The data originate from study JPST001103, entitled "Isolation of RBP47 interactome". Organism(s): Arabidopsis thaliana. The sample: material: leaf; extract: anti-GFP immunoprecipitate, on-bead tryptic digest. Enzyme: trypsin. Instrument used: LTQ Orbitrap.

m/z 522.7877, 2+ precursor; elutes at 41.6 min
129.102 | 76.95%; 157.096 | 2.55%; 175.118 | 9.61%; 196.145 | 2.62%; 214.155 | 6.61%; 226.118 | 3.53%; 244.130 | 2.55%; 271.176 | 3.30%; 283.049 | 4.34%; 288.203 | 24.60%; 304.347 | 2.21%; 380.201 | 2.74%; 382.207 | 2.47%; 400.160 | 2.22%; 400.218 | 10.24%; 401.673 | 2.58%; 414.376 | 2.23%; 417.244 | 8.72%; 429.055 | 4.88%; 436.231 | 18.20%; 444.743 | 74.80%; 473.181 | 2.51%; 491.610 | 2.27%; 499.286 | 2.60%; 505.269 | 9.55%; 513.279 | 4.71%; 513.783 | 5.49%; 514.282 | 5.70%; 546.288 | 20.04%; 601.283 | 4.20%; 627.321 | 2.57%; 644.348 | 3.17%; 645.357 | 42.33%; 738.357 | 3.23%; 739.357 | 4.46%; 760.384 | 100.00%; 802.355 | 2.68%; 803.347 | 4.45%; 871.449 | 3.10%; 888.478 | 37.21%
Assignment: KQELEELR (confident, 98%)
Chemical formula: C44H77N13O16
Calculated mass: 1043.5611 Da
Bond coverage: 4 of 7
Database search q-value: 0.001
Residues whose order the peaks leave open: K1-L4
Interpreted peaks:
129.102 | 76.95% [unknown]; 157.096 | 2.55% [unknown]; 175.118 | 9.61% [y1]; 196.145 | 2.62% [unknown]; 214.155 | 6.61% [unknown]; 226.118 | 3.53% [unknown]; 244.130 | 2.55% [unknown]; 271.176 | 3.30% [y2-NH3]; 283.049 | 4.34% [unknown]; 288.203 | 24.60% [y2]; 304.347 | 2.21% [unknown]; 380.201 | 2.74% [unknown]; 382.207 | 2.47% [unknown]; 400.160 | 2.22% [unknown]; 400.218 | 10.24% [y3-NH3]; 401.673 | 2.58% [unknown]; 414.376 | 2.23% [unknown]; 417.244 | 8.72% [y3]; 429.055 | 4.88% [unknown]; 436.231 | 18.20% [unknown]; 444.743 | 74.80% [unknown]; 473.181 | 2.51% [unknown]; 491.610 | 2.27% [unknown]; 499.286 | 2.60% [b4]; 505.269 | 9.55% [unknown]; 513.279 | 4.71% [unknown]; 513.783 | 5.49% [p-H2O++]; 514.282 | 5.70% [p-H2O++ 13C]; 546.288 | 20.04% [y4]; 601.283 | 4.20% [unknown]; 627.321 | 2.57% [unknown]; 644.348 | 3.17% [unknown]; 645.357 | 42.33% [unknown]; 738.357 | 3.23% [unknown]; 739.357 | 4.46% [b6-H2O]; 760.384 | 100.00% [unknown]; 802.355 | 2.68% [unknown]; 803.347 | 4.45% [unknown]; 871.449 | 3.10% [unknown]; 888.478 | 37.21% [unknown]